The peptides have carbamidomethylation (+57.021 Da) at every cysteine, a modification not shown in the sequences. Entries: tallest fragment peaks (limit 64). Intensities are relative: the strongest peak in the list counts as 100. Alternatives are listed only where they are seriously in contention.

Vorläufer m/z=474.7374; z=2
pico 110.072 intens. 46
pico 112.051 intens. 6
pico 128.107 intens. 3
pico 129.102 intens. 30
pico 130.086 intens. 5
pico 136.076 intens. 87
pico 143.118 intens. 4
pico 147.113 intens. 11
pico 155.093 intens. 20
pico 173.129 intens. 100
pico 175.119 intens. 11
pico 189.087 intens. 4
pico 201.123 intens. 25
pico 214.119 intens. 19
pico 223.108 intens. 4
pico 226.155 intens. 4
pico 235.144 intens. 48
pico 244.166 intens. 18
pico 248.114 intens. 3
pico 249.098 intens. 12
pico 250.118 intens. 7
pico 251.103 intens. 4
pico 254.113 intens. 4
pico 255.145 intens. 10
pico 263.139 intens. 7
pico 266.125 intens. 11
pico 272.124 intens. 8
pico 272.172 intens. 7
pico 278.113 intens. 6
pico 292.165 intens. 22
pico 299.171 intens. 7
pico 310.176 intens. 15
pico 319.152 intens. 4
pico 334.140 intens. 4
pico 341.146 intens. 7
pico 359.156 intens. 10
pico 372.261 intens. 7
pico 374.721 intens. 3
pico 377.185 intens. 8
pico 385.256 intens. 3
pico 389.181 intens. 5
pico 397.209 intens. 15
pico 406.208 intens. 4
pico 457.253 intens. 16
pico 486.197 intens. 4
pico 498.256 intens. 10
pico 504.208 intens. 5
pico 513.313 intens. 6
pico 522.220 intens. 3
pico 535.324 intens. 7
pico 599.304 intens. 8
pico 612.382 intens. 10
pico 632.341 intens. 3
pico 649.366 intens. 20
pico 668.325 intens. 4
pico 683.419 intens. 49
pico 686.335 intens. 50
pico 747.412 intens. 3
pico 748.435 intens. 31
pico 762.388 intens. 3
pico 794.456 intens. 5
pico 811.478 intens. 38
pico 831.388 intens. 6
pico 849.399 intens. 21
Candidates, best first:
1. VYSTTSYK | almost certain, 99%
Formula: C43H65N9O15 | Calculated mass: 947.4600 Da | Intensity explained: 36% | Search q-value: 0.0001 | Protein: U3 small nucleolar RNA-associated protein 15 homolog (Utp15, Q8C7V3) | Position in protein: 274-281 | Neutral mass: 947.460 Da | Residues the ladder does not order: none
Interpreted peaks: y1-H2O 129.102 | y1-NH3 130.086 | imm Y 136.076 | y1 147.113 | a2 235.144 | b2 263.139 | y2-H2O 292.165 | y2 310.176 | y3 397.209 | y4 498.256 | y5 599.304 | y6-H2O 668.325 | y6 686.335 | y7-H2O 831.388 | y7 849.399
Likely also present: HQAVQLPR (2+), giving y1 175.119 | b2 266.125 | y2 272.172 | y3 385.256 | y4 513.313 | y5 612.382 | y6 683.419 | y7 811.478

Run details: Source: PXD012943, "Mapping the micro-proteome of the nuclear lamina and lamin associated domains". The sample analysed here came from Mus musculus. Proximity labelling (BioID with BioSITe peptide enrichment) in mouse fibroblasts maps proteins at the nuclear lamina and lamin-associated domains (LADs). Cells expressing BirA-m6A-tracer with DD-Dam-LMNB1 were grown with or without shield-1 ligand, and compared with LAP2β-BioID and BirA-m6A-tracer-only controls. The enzyme used for digestion was trypsin. Note that the data were acquired on LTQ Orbitrap with HCD fragmentation.